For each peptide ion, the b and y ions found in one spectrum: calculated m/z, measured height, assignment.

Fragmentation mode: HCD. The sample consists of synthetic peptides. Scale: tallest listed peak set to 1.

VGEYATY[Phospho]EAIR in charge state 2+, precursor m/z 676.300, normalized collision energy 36
157.10  0.390 (b2)
175.12  0.600 (y1)
286.14  0.420 (b3)
288.20  0.100 (y2)
359.24  0.190 (y3)
416.68  0.090 (y6 2+)
449.20  0.020 (b4)
452.20  0.020 (y7 2+)
488.28  0.160 (y4)
533.73  0.010 (y8 2+)
731.31  0.360 (y5)
832.36  0.880 (y6)
903.40  1.000 (y7)
1066.46  0.430 (y8)
1177.48  0.050 (b10)
1195.50  0.020 (y9)
1252.52  0.170 (y10)

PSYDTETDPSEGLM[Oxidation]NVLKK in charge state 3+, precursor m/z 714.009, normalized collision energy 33
147.11  0.550 (y1)
185.09  0.930 (b2)
275.21  0.430 (y2)
348.16  0.130 (b3)
388.29  0.300 (y3)
459.78  0.130 (y8 2+)
463.18  0.830 (b4)
487.36  0.110 (y4)
524.30  0.140 (y9 2+)
564.23  0.250 (b5)
567.81  0.150 (y10 2+)
601.40  0.210 (y5)
616.34  1.000 (y11 2+)
673.85  0.100 (y12 2+)
693.27  0.290 (b6)
724.38  0.060 (y13 2+)
748.44  0.260 (y6)
788.90  0.060 (y14 2+)
794.32  0.110 (b7)
839.42  0.140 (y15 2+)
861.52  0.130 (y7)
896.94  0.090 (y16 2+)
909.35  0.860 (b8)
918.54  0.590 (y8)
978.47  0.090 (y17 2+)
1047.59  0.300 (y9)
1134.62  0.250 (y10)
1231.67  0.670 (y11)
1279.50  0.060 (b12)
1346.70  0.090 (y12)

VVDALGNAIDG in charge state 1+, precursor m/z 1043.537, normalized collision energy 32
191.07  0.050 (y2)
199.14  0.190 (b2)
304.15  0.110 (y3)
314.17  0.730 (b3)
385.21  0.920 (b4)
498.29  0.290 (b5)
546.25  0.030 (y6)
555.31  0.120 (b6)
659.34  0.040 (y7)
669.36  0.210 (b7)
740.39  1.000 (b8)
853.48  0.040 (b9)

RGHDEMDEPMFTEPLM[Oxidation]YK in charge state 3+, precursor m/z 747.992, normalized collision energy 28
147.11  0.030 (y1)
233.61  0.020 (b4 2+)
298.13  0.100 (b5 2+)
310.18  0.070 (y2)
334.18  0.060 (y5 2+)
351.19  0.030 (b3)
421.17  0.510 (b7 2+)
457.21  0.030 (y3)
466.22  0.100 (b4)
485.69  0.240 (b8 2+)
522.76  0.020 (y8 2+)
534.21  1.000 (b9 2+)
570.30  0.020 (y4)
595.26  0.100 (b5)
599.73  0.130 (b10 2+)
636.80  0.200 (y10 2+)
667.35  0.530 (y5)
673.27  0.030 (b11 2+)
723.79  0.030 (b12 2+)
726.30  0.130 (b6)
796.39  0.120 (y6)
841.33  0.260 (b7)
897.44  0.350 (y7)
970.37  0.580 (b8)
1044.51  0.330 (y8)
1175.55  0.070 (y9)
1198.46  0.200 (b10)
1272.60  0.090 (y10)
1345.53  0.030 (b11)

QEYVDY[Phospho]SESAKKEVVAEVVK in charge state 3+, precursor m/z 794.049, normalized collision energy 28
147.11  0.060 (y1)
246.18  0.040 (y2)
258.11  0.120 (b2)
421.17  0.090 (b3)
500.81  0.040 (y9 2+)
545.33  0.030 (y5)
564.85  0.040 (y10 2+)
643.89  0.100 (y12 2+)
644.40  0.090 (y6)
751.92  0.190 (y14 2+)
873.44  0.270 (y15 2+)
930.95  1.000 (y16 2+)
980.49  0.610 (y17 2+)
1000.60  0.040 (y9)
1062.02  0.540 (y18 2+)

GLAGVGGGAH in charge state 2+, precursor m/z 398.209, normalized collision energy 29
156.08  0.810 (y1)
171.11  0.640 (b2)
227.11  0.150 (y2)
242.15  0.160 (b3)
284.14  0.060 (y3)
299.17  0.150 (b4)
313.16  0.030 (y8 2+)
341.16  0.170 (y4)
398.18  1.000 (y5)
497.25  0.220 (y6)
554.27  0.480 (y7)
625.31  0.650 (y8)

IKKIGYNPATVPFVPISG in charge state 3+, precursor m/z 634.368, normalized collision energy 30
163.07  0.600 (y2)
242.19  0.050 (b2)
276.16  0.060 (y3)
370.28  0.020 (b3)
373.21  1.000 (y4)
472.28  0.030 (y5)
483.37  0.020 (b4)
493.30  0.030 (b9 2+)
543.82  0.050 (b10 2+)
593.35  0.260 (b11 2+)
641.88  0.110 (b12 2+)
703.45  0.030 (b6)
715.41  0.550 (b13 2+)
764.95  0.730 (b14 2+)
813.47  0.070 (b15 2+)
817.49  0.050 (b7)
870.02  0.030 (b16 2+)
985.58  0.020 (b9)
1086.63  0.020 (b10)
1185.70  0.170 (b11)
1429.82  0.020 (b13)
1528.89  0.020 (b14)

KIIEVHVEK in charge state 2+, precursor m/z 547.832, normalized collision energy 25
147.11  0.130 (y1)
242.19  0.180 (b2)
276.16  0.140 (y2)
355.27  0.080 (b3)
360.72  0.020 (b6 2+)
375.22  0.080 (y3)
410.26  0.020 (b7 2+)
427.24  0.040 (y7 2+)
474.78  0.180 (b8 2+)
483.78  0.120 (y8 2+)
484.31  0.040 (b4)
512.28  0.130 (y4)
583.38  0.060 (b5)
611.35  0.150 (y5)
720.44  0.080 (b6)
740.39  0.300 (y6)
819.51  0.140 (b7)
853.48  1.000 (y7)
948.55  0.120 (b8)
966.56  0.530 (y8)

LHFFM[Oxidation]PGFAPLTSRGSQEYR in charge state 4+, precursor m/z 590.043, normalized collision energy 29
175.12  0.020 (y1)
251.15  0.030 (b2)
338.18  0.070 (y2)
346.66  0.090 (b5 2+)
395.19  0.020 (b6 2+)
398.22  0.040 (b3)
423.70  0.150 (b7 2+)
431.89  0.190 (y11 3+)
455.57  0.020 (y12 3+)
491.74  0.020 (y8 2+)
497.24  0.100 (b8 2+)
532.75  0.030 (b9 2+)
542.26  0.100 (y9 2+)
545.29  0.090 (b4)
555.95  0.060 (y15 3+)
598.80  0.090 (y10 2+)
647.33  1.000 (y11 2+)
682.85  0.320 (y12 2+)
692.32  0.190 (b5)
756.38  0.300 (y13 2+)
784.89  0.070 (y14 2+)
833.42  0.200 (y15 2+)
846.40  0.100 (b7)
993.47  0.050 (b8)
1064.50  0.030 (b9)

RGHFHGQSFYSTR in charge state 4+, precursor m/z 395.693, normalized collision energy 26
175.12  0.100 (y1)
182.10  0.020 (y3 2+)
263.63  0.070 (y4 2+)
274.14  0.050 (b7 3+)
276.17  0.110 (y2)
303.15  0.090 (b8 3+)
318.16  0.090 (b5 2+)
337.17  0.050 (y5 2+)
346.67  0.110 (b6 2+)
351.19  0.030 (b3)
363.20  1.000 (y3)
410.70  0.510 (b7 2+)
454.22  0.790 (b8 2+)
498.26  0.080 (b4)
526.26  0.910 (y4)
527.75  0.110 (b9 2+)
609.28  0.010 (b10 2+)
635.32  0.090 (b5)
673.33  0.030 (y5)
692.34  0.040 (b6)

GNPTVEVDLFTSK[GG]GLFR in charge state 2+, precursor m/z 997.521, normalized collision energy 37
172.07  0.220 (b2)
175.12  0.370 (y1)
322.19  0.140 (y2)
370.17  0.120 (b4)
435.27  0.090 (y3)
492.29  0.260 (y4)
598.28  0.120 (b6)
734.43  0.140 (y5)
821.46  0.240 (y6)
922.51  0.680 (y7)
1069.58  0.770 (y8)
1182.66  0.820 (y9)
1297.69  1.000 (y10)
1396.76  0.510 (y11)
1525.80  0.870 (y12)
1624.87  0.220 (y13)

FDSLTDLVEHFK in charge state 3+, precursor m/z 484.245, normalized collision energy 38
147.11  0.310 (y1)
263.10  0.690 (b2)
294.18  0.630 (y2)
350.13  0.350 (b3)
386.72  0.060 (y6 2+)
431.24  1.000 (y3)
444.23  0.050 (y7 2+)
463.22  0.030 (b4)
494.76  0.090 (y8 2+)
560.28  0.800 (y4)
659.35  0.710 (y5)
679.29  0.050 (b6)
772.44  0.440 (y6)
887.46  0.470 (y7)
988.51  0.670 (y8)
1101.59  0.050 (y9)

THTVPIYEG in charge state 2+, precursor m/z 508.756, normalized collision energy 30
205.08  0.198 (y2)
239.11  0.198 (b2)
268.64  0.110 (b5 2+)
325.19  0.022 (b6 2+)
340.16  0.198 (b3)
368.15  0.132 (y3)
406.72  0.033 (b7 2+)
439.23  0.626 (b4)
536.28  0.165 (b5)
578.28  0.033 (y5)
649.37  1.000 (b6)
812.43  0.319 (b7)

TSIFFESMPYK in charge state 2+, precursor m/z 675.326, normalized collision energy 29
147.11  0.050 (y1)
189.09  0.200 (b2)
302.17  0.160 (b3)
310.18  0.030 (y2)
407.23  0.440 (y3)
449.24  0.040 (b4)
451.21  0.020 (y7 2+)
524.74  0.030 (y8 2+)
538.27  0.080 (y4)
581.29  0.030 (y9 2+)
625.30  0.170 (y5)
754.34  0.260 (y6)
901.41  0.760 (y7)
1048.48  1.000 (y8)
1161.56  0.210 (y9)
1248.60  0.040 (y10)